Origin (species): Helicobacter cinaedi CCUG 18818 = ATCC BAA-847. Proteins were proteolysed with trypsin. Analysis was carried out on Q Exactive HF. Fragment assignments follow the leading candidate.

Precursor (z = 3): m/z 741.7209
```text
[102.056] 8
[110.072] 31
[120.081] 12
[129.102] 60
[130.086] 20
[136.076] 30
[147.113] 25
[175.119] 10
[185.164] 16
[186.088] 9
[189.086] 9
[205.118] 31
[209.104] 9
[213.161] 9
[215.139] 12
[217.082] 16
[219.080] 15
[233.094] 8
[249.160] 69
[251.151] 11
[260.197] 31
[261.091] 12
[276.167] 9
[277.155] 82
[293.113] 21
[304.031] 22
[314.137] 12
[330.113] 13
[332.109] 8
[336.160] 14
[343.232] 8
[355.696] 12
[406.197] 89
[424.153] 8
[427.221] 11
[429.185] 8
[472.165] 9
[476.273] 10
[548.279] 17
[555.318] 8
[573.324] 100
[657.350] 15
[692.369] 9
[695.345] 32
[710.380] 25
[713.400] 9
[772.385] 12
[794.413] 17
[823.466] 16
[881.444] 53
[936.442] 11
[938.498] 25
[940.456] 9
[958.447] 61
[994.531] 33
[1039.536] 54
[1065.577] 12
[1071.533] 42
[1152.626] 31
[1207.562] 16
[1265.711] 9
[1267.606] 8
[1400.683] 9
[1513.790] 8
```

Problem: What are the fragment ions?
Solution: y1 +K at 147.113; y2 +L at 260.197; y4 +SE at 476.273; y5 +P at 573.324; y6 +H at 710.380; y6²⁺ at 355.696; y7 +L at 823.466; y8 +D at 938.498; y9 +T at 1039.536; y10 +L at 1152.626; y11 +I at 1265.711; b3 +KTI at 343.232; b6 +NAE at 657.350; b7 +N(+0.98) at 772.385; b9 +GE at 958.447; b10 +I at 1071.533; b13 +LTD at 1400.683; b14 +L at 1513.790; y1-H2O at 129.102; y1-NH3 at 130.086; y5-H2O at 555.318; y6-H2O at 692.369; b8-H2O²⁺ at 406.197; int(NA) at 186.088; int(TD-CO) at 189.086; int(TI) at 215.139; int(TD) at 217.082; int(LH) at 251.151; int(PSE) at 314.137; int(PSEL) at 427.221; imm(E) at 102.056; imm(H) at 110.072

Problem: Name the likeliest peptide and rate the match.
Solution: KTINAEN(+0.98)GEILTDLHPSELK
P(correct): 95%

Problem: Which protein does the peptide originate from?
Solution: P-type Zn(2+) transporter (HCBAA847_0396, A0AAI8ML83), residues 248 to 267 (shared; other genes: 1).

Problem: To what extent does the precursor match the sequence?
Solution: m/z calculated: 741.7216. Resulting error: -1.0 ppm.

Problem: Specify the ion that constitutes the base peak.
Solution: It is y5 at m/z 573.324: the last 5 residues (PSELK), charge 1+.